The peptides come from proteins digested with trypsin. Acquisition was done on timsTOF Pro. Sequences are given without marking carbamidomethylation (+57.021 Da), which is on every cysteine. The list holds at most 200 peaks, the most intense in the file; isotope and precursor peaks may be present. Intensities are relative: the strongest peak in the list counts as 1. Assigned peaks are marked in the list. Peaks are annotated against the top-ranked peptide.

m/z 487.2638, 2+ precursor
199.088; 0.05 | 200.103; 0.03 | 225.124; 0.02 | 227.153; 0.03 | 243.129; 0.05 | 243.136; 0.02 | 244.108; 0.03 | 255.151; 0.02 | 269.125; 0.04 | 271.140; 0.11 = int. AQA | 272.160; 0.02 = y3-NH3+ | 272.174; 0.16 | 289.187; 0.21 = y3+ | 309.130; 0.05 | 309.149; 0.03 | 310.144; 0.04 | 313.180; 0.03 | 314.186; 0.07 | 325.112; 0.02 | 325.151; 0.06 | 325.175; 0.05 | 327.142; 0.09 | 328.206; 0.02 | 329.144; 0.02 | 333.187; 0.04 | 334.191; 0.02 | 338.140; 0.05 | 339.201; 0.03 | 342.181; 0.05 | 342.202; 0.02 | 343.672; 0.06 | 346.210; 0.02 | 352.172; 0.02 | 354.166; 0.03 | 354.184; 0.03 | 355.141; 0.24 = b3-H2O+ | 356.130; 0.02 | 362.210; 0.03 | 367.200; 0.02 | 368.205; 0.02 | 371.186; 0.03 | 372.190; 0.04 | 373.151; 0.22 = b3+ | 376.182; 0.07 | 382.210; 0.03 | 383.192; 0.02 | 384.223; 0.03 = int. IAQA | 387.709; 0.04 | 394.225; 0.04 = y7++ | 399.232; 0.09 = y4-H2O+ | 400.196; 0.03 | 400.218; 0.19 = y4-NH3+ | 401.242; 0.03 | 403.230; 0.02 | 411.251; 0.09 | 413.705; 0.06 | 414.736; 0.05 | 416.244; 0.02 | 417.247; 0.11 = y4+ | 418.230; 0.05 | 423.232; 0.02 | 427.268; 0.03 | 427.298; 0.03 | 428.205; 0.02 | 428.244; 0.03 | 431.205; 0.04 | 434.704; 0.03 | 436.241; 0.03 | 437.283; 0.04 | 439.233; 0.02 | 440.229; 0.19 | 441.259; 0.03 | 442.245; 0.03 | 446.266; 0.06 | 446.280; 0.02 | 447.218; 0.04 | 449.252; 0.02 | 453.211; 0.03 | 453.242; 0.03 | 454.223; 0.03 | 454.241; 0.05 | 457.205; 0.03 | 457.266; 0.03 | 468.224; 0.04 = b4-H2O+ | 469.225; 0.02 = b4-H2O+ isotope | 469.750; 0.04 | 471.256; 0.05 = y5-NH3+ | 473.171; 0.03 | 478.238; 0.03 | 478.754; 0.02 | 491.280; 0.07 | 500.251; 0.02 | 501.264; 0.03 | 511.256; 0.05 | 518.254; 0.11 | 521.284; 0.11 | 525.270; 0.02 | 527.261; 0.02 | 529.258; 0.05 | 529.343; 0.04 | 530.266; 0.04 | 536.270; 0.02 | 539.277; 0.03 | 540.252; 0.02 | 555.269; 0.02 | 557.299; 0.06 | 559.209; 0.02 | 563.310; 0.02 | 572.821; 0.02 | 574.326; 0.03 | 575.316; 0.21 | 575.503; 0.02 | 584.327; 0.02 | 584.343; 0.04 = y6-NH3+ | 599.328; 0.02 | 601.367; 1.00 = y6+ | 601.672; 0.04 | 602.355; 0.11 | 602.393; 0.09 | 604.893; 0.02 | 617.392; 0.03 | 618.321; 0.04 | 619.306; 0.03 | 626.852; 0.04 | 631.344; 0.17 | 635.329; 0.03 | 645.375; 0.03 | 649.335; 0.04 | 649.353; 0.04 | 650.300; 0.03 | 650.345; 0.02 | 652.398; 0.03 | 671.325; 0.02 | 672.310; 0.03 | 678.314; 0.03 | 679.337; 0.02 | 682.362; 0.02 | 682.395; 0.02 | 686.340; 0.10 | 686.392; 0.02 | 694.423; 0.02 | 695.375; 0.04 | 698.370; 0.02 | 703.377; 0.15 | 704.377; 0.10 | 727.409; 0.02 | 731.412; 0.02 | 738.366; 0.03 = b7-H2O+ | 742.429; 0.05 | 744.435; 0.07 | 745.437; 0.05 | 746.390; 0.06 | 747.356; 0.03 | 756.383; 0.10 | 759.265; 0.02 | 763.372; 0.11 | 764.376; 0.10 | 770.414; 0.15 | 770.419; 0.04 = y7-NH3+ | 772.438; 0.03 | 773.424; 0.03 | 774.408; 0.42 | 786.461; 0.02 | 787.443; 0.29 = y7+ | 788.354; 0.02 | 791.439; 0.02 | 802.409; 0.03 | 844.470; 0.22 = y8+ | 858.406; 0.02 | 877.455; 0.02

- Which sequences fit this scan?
  EGWIAQAAK, probability 0.90
Further peaks fit a co-eluting peptide: SLAQEIASR, 2+, precursor 487.77. Ions: y3+ 333.187, b5+ 529.258, y5+ 575.316, y6+ 703.377, y7+ 774.408